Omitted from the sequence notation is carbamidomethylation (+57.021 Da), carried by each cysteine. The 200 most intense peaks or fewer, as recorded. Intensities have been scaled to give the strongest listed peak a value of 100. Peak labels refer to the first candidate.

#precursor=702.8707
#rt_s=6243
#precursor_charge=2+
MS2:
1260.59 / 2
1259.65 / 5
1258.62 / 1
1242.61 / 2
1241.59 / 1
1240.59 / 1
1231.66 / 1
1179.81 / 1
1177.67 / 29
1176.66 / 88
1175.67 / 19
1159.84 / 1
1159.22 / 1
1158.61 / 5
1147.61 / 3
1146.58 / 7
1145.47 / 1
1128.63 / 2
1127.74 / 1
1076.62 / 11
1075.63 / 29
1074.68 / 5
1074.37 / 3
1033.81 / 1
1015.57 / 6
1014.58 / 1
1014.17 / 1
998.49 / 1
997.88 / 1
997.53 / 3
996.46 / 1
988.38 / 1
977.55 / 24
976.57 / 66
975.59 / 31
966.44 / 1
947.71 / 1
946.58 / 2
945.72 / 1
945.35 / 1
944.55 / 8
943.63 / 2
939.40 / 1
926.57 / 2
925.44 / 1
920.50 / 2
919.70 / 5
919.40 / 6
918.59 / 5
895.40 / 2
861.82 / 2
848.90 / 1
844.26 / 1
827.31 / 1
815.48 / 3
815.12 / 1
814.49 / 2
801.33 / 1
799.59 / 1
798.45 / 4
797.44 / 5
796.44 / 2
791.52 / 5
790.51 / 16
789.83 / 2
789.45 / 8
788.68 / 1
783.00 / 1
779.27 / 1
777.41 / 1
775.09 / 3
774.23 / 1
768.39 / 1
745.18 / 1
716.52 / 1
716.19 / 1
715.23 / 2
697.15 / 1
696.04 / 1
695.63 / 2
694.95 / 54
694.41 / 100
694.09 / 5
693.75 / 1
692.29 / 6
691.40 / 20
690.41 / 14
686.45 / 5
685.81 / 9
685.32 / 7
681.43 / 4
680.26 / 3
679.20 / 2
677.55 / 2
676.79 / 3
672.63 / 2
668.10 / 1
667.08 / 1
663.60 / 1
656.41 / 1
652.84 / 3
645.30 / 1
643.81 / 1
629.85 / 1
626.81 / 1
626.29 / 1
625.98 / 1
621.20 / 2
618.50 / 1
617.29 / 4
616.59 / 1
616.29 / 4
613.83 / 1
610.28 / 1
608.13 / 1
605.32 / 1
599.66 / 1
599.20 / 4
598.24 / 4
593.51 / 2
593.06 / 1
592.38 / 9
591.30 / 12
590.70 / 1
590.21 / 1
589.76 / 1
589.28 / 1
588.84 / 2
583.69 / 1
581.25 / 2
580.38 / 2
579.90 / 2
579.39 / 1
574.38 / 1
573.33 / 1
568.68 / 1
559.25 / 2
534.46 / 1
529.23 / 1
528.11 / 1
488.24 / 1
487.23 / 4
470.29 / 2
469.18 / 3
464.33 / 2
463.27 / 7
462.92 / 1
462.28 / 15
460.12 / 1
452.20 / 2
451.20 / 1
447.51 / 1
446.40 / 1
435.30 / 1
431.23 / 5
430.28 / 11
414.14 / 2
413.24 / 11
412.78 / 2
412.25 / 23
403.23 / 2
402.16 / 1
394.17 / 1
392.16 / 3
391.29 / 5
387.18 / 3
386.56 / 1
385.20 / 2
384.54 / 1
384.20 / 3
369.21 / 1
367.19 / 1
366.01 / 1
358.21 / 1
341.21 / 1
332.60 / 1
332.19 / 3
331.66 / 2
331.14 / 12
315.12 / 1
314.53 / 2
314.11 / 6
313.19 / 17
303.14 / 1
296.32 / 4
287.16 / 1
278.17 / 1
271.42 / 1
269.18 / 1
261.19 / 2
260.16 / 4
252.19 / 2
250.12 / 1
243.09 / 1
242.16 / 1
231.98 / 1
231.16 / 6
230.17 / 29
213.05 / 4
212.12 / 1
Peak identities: 260.16 y2 +IK, 391.29 y3 +M, 462.28 y4 +A, 591.30 y5 +E, 690.41 y6 +V, 789.45 y7 +V, 918.59 y8 +E, 975.59 y9 +G, 1074.68 y10 +V, 1175.67 y11 +T, 230.17 b2 +TQ, 331.14 b3 +T, 430.28 b4 +V, 487.23 b5 +G, 616.29 b6 +E, 943.63 b9 +VVE, 1158.61 y11-NH3, 213.05 b2-NH3, 313.19 b3-H2O, 412.25 b4-H2O, 469.18 b5-H2O, 598.24 b6-H2O, 796.44 b8-H2O, 797.44 b8-NH3, 926.57 b9-NH3, 997.53 b10-NH3, 1128.63 b11-NH3, 488.24 b5 isotope
Call: TQTVGEVVEAMIK
Match probability: 0.99
Not ruled out: nothing close
Mods: none; Elemental formula: C60H105N15O21S; Monoisotopic mass: 1403.7330 Da; Bonds covered: 10 of 12; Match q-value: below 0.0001; Species: Prymnesium parvum; Stretches of unproven order: T1-Q2, I12-K13

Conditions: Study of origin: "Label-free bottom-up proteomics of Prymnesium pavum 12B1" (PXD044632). The sample originates from Prymnesium parvum. Sample details: strain: 12B1; material: lyophilized cell pellet; extract: tryptic peptides (urea/SDS lysate). Proteins were digested with trypsin. Peptides were fragmented with CID and the spectra were recorded on Orbitrap Fusion. MS2 resolution: low (0.5 m/z tolerance).